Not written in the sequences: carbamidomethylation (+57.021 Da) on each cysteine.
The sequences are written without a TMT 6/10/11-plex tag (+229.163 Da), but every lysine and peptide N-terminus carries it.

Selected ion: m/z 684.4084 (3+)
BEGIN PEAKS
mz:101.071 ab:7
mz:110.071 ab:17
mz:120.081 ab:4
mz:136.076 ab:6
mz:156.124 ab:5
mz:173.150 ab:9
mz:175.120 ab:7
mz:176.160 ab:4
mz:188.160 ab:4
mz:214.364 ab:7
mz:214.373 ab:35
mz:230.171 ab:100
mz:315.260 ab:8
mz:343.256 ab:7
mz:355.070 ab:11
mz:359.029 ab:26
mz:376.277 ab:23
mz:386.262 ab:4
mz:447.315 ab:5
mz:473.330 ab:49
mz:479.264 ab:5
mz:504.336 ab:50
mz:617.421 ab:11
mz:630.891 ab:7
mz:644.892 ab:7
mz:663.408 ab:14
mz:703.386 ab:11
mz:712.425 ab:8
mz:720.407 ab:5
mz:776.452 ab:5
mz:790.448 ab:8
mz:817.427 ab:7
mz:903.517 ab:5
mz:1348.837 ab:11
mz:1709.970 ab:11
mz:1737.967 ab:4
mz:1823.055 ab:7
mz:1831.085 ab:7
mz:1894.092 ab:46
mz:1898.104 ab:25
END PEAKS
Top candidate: IGSTDNIKYQPK, probability 0.90
PTMs: only the fixed ones
Precursor mass error: +0.1 ppm
Backbone bonds with an ion: 5 of 11
Source protein: Microtubule-associated protein 2 (MAP2, P11137)
Protein positions: 1677-1688
Observed mass: 2050.203 Da
Order not fixed by the main ion series: G2-D5, I7-Q10
Ions assigned: 230.171 = intact tag, 473.330 = y2, 376.277 = y1, 703.386 = b5, 1348.837 = y7, 315.260 = a1, 817.427 = b6, 343.256 = b1, 101.071 = immonium Q, 136.076 = immonium Y

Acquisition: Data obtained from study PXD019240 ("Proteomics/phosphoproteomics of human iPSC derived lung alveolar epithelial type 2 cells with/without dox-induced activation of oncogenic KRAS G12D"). Sample: Homo sapiens. Experimental condition: strain: iPSC line with NKX2-1 GFP and SFTPC tdTomato reporters; material: iPSC-derived alveolar epithelial type 2 cells; genotype: doxycycline-inducible KRAS G12D in AAVS1; extract: whole proteome; tmt mix: doxycycline vs vehicle. Enzyme used for proteolysis: trypsin. Note that the instrument was Q Exactive HF-X. These are deconvoluted peaks, so an ion of higher charge, the precursor included, can appear at its 1+ m/z.